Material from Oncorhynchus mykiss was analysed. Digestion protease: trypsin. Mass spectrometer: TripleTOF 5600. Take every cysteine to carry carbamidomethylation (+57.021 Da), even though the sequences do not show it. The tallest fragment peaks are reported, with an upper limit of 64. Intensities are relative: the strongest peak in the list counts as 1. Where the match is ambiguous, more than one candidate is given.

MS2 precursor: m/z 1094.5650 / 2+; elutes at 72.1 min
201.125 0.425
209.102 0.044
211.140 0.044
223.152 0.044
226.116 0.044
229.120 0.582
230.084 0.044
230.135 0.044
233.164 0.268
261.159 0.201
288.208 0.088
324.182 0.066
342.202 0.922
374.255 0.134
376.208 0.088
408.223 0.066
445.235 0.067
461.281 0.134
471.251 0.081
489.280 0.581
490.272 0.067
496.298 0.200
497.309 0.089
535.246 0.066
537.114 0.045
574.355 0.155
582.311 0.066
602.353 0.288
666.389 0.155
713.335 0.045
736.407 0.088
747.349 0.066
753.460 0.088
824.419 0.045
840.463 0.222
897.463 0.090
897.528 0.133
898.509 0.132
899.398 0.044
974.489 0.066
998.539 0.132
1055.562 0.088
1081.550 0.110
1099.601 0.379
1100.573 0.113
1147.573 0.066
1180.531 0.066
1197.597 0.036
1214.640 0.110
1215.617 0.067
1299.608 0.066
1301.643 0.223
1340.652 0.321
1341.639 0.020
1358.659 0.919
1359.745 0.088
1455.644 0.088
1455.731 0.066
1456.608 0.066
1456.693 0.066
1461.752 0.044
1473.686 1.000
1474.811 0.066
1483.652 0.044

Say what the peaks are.
y2 288.208, y4 496.298, y8 840.463, y10 998.539, y11 1099.601, y13 1301.643, y14 1358.659, y15 1473.686, b2 229.120, b3 342.202, b4 489.280, b5 602.353, y7-NH3 736.407, y12-NH3 1197.597, y14-H2O 1340.652, y14-NH3 1341.639, y15-NH3 1456.693, b4-H2O 471.251, a2 201.125, a5 574.355, internal-AH 209.102, internal-IF-CO 233.164, internal-IF 261.159

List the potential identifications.
DIIFLIDGSDTTGSSGIAHIR
Probability correct: 0.99